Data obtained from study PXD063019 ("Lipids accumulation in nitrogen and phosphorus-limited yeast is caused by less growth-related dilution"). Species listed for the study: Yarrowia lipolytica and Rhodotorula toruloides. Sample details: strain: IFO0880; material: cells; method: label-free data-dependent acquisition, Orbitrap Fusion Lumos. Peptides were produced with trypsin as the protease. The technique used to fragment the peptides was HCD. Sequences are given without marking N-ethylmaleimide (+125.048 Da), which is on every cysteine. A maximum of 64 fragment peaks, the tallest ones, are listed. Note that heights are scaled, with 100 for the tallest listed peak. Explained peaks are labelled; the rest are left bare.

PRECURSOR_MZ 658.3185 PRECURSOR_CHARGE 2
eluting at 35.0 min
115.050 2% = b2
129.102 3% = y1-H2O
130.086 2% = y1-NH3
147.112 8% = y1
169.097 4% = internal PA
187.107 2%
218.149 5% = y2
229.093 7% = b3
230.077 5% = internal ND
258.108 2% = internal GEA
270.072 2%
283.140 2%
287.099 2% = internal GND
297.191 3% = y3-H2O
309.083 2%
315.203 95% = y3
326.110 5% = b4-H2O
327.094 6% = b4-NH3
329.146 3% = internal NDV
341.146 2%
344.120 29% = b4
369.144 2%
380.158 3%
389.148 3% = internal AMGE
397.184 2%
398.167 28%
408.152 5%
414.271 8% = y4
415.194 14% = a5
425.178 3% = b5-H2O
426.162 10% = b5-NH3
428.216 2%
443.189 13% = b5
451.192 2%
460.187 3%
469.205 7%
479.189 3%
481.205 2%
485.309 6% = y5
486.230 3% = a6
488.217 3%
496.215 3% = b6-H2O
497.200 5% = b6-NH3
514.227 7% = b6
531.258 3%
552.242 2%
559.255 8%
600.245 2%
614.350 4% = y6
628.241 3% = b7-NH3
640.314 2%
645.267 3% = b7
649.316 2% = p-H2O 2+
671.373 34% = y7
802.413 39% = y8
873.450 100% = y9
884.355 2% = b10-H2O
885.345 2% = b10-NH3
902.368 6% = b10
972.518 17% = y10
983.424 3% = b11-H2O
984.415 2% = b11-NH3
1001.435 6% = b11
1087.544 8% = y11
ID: GGNDVAMGEAVPAK
Conf.: 0.99
Not ruled out: n/a
Modifications: none | Precursor mass error: -1.0 ppm | Matched intensity: 84% | Precursor neutral mass: 1314.622 Da | Order taken from the database: none